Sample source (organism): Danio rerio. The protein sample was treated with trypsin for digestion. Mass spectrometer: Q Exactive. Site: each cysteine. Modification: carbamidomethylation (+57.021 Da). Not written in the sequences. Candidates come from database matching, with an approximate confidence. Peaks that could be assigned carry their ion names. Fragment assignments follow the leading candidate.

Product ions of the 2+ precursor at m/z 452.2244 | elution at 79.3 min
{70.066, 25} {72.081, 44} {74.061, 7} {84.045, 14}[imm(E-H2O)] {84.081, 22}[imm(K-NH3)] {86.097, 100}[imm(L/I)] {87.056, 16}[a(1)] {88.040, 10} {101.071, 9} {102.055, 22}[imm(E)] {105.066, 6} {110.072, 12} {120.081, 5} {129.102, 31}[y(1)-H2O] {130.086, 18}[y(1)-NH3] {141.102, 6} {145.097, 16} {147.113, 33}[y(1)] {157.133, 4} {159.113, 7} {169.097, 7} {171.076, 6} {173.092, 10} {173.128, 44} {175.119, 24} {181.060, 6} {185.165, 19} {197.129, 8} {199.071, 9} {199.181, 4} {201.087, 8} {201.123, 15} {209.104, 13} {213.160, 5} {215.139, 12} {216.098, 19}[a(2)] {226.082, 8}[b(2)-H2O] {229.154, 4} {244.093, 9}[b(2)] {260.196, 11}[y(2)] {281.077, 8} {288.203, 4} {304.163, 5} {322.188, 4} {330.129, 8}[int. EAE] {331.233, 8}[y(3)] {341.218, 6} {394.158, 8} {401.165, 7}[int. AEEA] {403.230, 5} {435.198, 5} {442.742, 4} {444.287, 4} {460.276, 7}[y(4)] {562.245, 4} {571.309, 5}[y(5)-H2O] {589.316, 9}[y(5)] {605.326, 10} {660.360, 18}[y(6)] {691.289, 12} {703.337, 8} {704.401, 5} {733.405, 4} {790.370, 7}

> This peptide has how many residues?
8 amino acid residues.

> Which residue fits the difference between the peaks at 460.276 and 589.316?
A difference of 129.040 is observed; it matches glutamate (E), residue mass 129.043.

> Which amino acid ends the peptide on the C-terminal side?
K, lysine.

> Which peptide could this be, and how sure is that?
NEAEEAIK [0.99]

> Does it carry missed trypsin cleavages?
It has none.